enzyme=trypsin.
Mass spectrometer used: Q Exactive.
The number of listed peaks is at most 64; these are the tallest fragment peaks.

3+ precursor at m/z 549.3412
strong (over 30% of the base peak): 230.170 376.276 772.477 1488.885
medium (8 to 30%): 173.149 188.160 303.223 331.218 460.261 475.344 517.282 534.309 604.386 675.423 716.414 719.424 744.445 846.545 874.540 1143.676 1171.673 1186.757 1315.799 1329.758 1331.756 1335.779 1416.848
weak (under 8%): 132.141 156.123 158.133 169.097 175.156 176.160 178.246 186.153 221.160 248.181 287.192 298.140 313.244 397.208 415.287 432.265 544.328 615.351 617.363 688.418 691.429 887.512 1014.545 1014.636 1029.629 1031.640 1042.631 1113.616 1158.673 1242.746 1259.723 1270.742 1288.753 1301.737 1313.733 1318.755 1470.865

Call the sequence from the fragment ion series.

A neutral mass of 1645.002 Da follows from the precursor at m/z 549.3412 with charge 3+.

Beginning at water plus a proton (19.018), read the y ions from the C-terminus:
y1 376.276: +357.258 = K(+229.16)
y2 475.344: +99.068 = V
y3 604.386: +129.042 = E
y4 675.423: +71.037 = A
y5 772.477: +97.054 = P
y7 1186.757: +414.280 = tentatively G + K(+229.16), order unknown
y8 1315.799: +129.042 = E
What is left from the last y ion to MH+: 330.21 = T with the terminal +229.16

b-ion series, N-terminus onward, starting at 1.007 (a proton):
b1 331.218: +330.211 = T with the terminal +229.16
b2 460.261: +129.043 = E
b3 517.282: +57.021 = G
b4 874.540: +357.258 = K(+229.16)
b6 1042.631: +168.091 = tentatively A + P, order unknown
b7 1171.673: +129.042 = E
b8 1270.742: +99.069 = V
The whole peptide (MH+ - H2O) lies 357.26 above the last b ion, matching K(+229.16)

Matched to (tmt)-TEGK(tmt)PAEVK(tmt), 1645.002 Da calc.

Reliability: 0.99
Annotation: 230.170: whole tag, 772.477: y5, 376.276: y1, 475.344: y2, 846.545: a4, 1171.673: b7, 874.540: b4, 460.261: b2, 331.218: b1, 604.386: y3, 1143.676: a7, 1186.757: y7, 517.282: b3, 1315.799: y8, 303.223: a1, 675.423: y4, 298.140: internal-PAE, 1014.636: a6, 432.265: a2, 1270.742: b8, 1042.631: b6, 397.208: internal-PAEV, 1242.746: a8, 544.328: internal-EGK(tmt)